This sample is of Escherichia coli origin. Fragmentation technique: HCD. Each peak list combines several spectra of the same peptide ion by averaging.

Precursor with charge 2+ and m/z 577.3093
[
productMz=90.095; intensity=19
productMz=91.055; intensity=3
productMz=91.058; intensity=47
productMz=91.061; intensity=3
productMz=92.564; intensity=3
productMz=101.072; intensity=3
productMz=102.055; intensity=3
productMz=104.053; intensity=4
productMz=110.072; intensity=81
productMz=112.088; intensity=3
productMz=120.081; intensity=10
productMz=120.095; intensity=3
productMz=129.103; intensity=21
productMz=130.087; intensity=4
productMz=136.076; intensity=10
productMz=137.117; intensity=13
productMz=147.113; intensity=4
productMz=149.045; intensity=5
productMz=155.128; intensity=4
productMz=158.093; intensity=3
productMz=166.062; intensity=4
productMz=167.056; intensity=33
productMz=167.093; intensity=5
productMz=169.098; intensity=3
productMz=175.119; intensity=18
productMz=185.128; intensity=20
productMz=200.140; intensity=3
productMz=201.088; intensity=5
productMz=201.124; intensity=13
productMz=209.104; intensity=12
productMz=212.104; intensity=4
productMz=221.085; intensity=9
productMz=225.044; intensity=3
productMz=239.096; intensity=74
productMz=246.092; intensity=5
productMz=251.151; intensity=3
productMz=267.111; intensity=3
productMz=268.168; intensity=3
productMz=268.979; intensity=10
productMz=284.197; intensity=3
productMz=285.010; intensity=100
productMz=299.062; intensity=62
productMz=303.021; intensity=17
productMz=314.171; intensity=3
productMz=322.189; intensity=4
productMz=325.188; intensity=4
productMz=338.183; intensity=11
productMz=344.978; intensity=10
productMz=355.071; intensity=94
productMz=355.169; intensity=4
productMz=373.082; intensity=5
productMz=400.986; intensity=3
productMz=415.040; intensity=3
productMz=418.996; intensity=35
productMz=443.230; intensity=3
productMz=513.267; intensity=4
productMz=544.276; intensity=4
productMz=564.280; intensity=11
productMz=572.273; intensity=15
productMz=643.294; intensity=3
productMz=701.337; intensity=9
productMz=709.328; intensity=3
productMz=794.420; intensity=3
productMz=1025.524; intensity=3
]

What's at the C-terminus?
It is arginine (R).

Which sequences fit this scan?
KPNIHPEYR (very strong)

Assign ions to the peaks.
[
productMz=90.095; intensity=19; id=unknown
productMz=91.055; intensity=3; id=unknown
productMz=91.058; intensity=47; id=unknown
productMz=91.061; intensity=3; id=unknown
productMz=92.564; intensity=3; id=unknown
productMz=101.072; intensity=3; id=unknown
productMz=102.055; intensity=3; id=immonium E
productMz=104.053; intensity=4; id=unknown
productMz=110.072; intensity=81; id=immonium H
productMz=112.088; intensity=3; id=immonium R-NH3
productMz=120.081; intensity=10; id=unknown
productMz=120.095; intensity=3; id=unknown
productMz=129.103; intensity=21; id=unknown
productMz=130.087; intensity=4; id=unknown
productMz=136.076; intensity=10; id=immonium Y
productMz=137.117; intensity=13; id=unknown
productMz=147.113; intensity=4; id=unknown
productMz=149.045; intensity=5; id=unknown
productMz=155.128; intensity=4; id=unknown
productMz=158.093; intensity=3; id=y1-NH3
productMz=166.062; intensity=4; id=unknown
productMz=167.056; intensity=33; id=unknown
productMz=167.093; intensity=5; id=unknown
productMz=169.098; intensity=3; id=unknown
productMz=175.119; intensity=18; id=y1
productMz=185.128; intensity=20; id=unknown
productMz=200.140; intensity=3; id=unknown
productMz=201.088; intensity=5; id=unknown
productMz=201.124; intensity=13; id=unknown
productMz=209.104; intensity=12; id=unknown
productMz=212.104; intensity=4; id=unknown
productMz=221.085; intensity=9; id=unknown
productMz=225.044; intensity=3; id=unknown
productMz=239.096; intensity=74; id=unknown
productMz=246.092; intensity=5; id=unknown
productMz=251.151; intensity=3; id=unknown
productMz=267.111; intensity=3; id=unknown
productMz=268.168; intensity=3; id=unknown
productMz=268.979; intensity=10; id=unknown
productMz=284.197; intensity=3; id=unknown
productMz=285.010; intensity=100; id=unknown
productMz=299.062; intensity=62; id=unknown
productMz=303.021; intensity=17; id=unknown
productMz=314.171; intensity=3; id=unknown
productMz=322.189; intensity=4; id=b3-H2O
productMz=325.188; intensity=4; id=unknown
productMz=338.183; intensity=11; id=y2
productMz=344.978; intensity=10; id=unknown
productMz=355.071; intensity=94; id=unknown
productMz=355.169; intensity=4; id=unknown
productMz=373.082; intensity=5; id=unknown
productMz=400.986; intensity=3; id=unknown
productMz=415.040; intensity=3; id=unknown
productMz=418.996; intensity=35; id=unknown
productMz=443.230; intensity=3; id=unknown
productMz=513.267; intensity=4; id=y8^2+
productMz=544.276; intensity=4; id=unknown
productMz=564.280; intensity=11; id=y4
productMz=572.273; intensity=15; id=unknown
productMz=643.294; intensity=3; id=unknown
productMz=701.337; intensity=9; id=y5
productMz=709.328; intensity=3; id=unknown
productMz=794.420; intensity=3; id=unknown
productMz=1025.524; intensity=3; id=y8
]

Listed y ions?
y1, y2, y4, y5 and y8.

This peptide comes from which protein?
Large ribosomal subunit protein bL31B (ykgM, P0A7N1), residues 2 to 10.

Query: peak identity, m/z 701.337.
The peak at m/z 701.337 is assigned to y5, which represents the last 5 residues (HPEYR), charge 1+.